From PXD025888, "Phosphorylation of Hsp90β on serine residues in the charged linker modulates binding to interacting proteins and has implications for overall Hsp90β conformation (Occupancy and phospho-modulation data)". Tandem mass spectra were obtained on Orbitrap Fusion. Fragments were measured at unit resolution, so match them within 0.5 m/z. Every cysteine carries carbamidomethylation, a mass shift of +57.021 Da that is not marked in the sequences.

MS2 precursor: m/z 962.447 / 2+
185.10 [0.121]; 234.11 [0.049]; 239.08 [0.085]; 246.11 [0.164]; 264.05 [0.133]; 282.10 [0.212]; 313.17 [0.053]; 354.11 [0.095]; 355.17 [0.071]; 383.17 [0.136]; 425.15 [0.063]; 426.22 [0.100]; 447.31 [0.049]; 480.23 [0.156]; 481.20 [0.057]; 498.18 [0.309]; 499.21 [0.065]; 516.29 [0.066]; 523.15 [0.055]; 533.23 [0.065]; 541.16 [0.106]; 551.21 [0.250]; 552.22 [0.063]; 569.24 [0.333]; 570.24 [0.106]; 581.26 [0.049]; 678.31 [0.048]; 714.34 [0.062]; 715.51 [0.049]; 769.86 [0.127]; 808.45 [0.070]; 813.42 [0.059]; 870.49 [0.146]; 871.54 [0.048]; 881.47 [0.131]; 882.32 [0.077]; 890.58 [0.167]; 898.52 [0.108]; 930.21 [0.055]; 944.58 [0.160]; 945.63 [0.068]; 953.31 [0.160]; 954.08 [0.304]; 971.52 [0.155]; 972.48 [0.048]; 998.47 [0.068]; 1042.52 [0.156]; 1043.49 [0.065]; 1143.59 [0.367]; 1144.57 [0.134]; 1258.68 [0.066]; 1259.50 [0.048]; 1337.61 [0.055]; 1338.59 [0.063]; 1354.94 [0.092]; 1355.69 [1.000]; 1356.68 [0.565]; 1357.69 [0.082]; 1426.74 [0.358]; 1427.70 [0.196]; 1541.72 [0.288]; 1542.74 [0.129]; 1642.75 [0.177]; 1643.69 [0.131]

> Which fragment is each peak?
y1 +R[Label:13C(6)15N(4)] 185.10
y2 +Q 313.17
y3 +L 426.22
y6 +NCL 813.42
y7 +G 870.49
y8 +T 971.52
y9 +A 1042.52
y10 +T 1143.59
y11 +D 1258.68
y12 +P 1355.69
y12^2 678.31
y13 +A 1426.74
y13^2 714.34
y14 +D 1541.72
y15 +T 1642.75
y16^2 +H 890.58
b3 +GSH 282.10
b4 +T 383.17
b5 +D 498.18
b6 +A 569.24
b9 +PDT 882.32
y12-H2O 1337.61
y12-NH3 1338.59
y16-H2O^2 881.47
b3-H2O 264.05
b5-H2O 480.23
b6-H2O 551.21
a6 541.16
b5+i 499.21
b6+i 570.24
y7+i 871.54
y8+i 972.48
y9+i 1043.49
y10+i 1144.57
y11+i 1259.50
y12+i 1356.68
y13+i 1427.70
y14+i 1542.74
y15+i 1643.69

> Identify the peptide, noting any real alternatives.
GSHTDAPDTATGNCLLQR[Label:13C(6)15N(4)] (0.99)

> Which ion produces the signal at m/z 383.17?
m/z 383.17 = b4; the first 4 residues (GSHT), charge 1+.

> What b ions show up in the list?
b3, b4, b5, b6 and b9.